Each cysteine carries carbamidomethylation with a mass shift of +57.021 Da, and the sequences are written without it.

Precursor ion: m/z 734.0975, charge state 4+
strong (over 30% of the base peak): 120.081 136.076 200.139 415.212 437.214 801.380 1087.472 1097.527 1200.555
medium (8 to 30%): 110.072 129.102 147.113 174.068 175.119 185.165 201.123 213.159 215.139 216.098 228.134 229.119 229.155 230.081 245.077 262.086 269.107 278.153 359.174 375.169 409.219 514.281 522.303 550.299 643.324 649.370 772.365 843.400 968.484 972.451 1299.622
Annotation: 147.113 y1+ +K | 278.153 y2+ +M | 415.212 y3+ +H | 514.281 y4+ +V | 643.324 y5+ +E | 772.365 y6+ +E | 843.400 y7+ +A | 972.451 y8+ +E | 1087.472 y9+ +D | 1200.555 y10+ +L | 1299.622 y11+ +V | 437.214 b4+ | 550.299 b5+ +I | 649.370 b6+ +V | 968.484 b9+ +GFD | 1097.527 b10+ +E | 129.102 y1-H2O+ | 215.139 a2+ | 409.219 a4+ | 522.303 a5+ | 185.165 internal-IV-CO | 200.139 internal-NI-CO | 201.123 internal-LD-CO | 213.159 internal-IV | 228.134 internal-NI | 229.119 internal-LD | 245.077 internal-DE | 262.086 internal-M(+15.99)N | 269.107 internal-HM | 375.169 internal-M(+15.99)NI | 110.072 Imm-H | 120.081 Imm-F | 136.076 Imm-Y
Top candidate: IEGHIVGFDEYM(+15.99)NIVLDEAEEVHMK
Certainty: confident, 99%
Formula: C129H197N31O43S2; Calculated mass: 2932.3623 Da; Mass error: -0.5 ppm; Order not fixed by the main ion series: I1-H4, G7-D9, Y11-I14

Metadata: Organisms in this study: Spodoptera frugiperda and Trichoplusia ni. Conditions of this sample: strain: Sf21; material: cells; extract: tryptic peptides, high pH reversed-phase prefractionated; method: MaxQuant Andromeda peak list, HCD FTMS. The protease here was trypsin. The software merged each recognised isotope cluster into one peak at charge 1.